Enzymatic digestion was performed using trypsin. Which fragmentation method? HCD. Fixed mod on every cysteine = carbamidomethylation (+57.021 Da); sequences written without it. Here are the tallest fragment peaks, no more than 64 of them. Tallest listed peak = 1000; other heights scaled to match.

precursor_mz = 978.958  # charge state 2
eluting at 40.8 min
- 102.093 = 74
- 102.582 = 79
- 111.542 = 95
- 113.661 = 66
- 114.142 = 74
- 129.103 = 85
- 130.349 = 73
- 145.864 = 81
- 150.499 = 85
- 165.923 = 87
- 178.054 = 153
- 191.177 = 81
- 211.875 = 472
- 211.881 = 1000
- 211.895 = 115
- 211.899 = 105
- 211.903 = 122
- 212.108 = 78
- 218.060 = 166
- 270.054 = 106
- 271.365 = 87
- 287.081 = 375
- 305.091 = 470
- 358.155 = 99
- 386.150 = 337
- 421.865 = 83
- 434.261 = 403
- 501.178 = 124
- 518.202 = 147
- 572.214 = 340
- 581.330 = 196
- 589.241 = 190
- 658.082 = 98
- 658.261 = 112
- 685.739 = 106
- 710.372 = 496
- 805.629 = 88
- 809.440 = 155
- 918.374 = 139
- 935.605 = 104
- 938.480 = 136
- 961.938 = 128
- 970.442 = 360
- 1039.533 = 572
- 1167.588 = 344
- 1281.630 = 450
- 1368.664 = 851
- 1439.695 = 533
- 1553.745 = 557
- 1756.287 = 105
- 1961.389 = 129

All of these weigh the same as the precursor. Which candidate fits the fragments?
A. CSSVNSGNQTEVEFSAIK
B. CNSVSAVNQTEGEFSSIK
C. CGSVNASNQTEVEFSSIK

Answer: C
Tally of matched b and y ions: 0 for A, 3 for B and 16 for C.

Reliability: 99%
Marked peaks:
m/z 129.103: y1-H2O
m/z 218.060: b2
m/z 287.081: b3-H2O
m/z 305.091: b3
m/z 386.150: b4-H2O
m/z 434.261: y4
m/z 501.178: b5-NH3
m/z 518.202: b5
m/z 572.214: b6-NH3
m/z 581.330: y5
m/z 589.241: b6
m/z 658.261: b7-H2O
m/z 710.372: y6
m/z 809.440: y7
m/z 918.374: b9
m/z 938.480: y8
m/z 970.442: p-NH3²⁺
m/z 1039.533: y9
m/z 1167.588: y10
m/z 1281.630: y11
m/z 1368.664: y12
m/z 1439.695: y13
m/z 1553.745: y14